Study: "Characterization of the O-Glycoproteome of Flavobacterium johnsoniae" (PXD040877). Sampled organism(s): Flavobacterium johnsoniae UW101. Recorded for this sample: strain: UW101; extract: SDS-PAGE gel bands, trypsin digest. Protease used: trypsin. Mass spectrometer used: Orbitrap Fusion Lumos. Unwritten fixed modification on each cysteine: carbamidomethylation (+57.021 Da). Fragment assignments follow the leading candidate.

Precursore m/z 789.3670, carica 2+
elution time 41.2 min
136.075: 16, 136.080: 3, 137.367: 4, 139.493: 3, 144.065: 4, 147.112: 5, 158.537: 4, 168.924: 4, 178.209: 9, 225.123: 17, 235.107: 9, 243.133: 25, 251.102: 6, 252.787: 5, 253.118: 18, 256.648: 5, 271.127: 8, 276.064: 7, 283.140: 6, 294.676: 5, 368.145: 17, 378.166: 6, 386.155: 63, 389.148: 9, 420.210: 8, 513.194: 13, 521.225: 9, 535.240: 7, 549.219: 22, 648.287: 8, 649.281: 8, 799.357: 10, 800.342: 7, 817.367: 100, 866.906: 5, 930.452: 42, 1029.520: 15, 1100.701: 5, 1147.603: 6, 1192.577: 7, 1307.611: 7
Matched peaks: 147.112: y1 | 420.210: y4 | 535.240: y5 | 649.281: y6 | 817.367: y8 | 930.452: y9 | 1029.520: y10 | 1192.577: y11 | 1307.611: y12 | 271.127: b2 | 386.155: b3 | 549.219: b4 | 648.287: b5 | 799.357: y8-H2O | 800.342: y8-NH3 | 253.118: b2-H2O | 368.145: b3-H2O | 144.065: a1 | 243.133: a2 | 521.225: a4 | 283.140: internal PAN | 378.166: internal VDY | 513.194: internal PANDD | 136.075: immonium Y
Best hit: [Acetyl]-EVDYVIPANDDASK (confidence 85%)
Modified residues: acetylation on the N-terminus
Formula: C68H104N16O27
Matched intensity: 80%
Bonds covered: 9 of 13
Protein match: Small ribosomal subunit protein uS2 (rpsB, A5FJG9)
Residues: 196-209
Precursor neutral mass: 1576.719 Da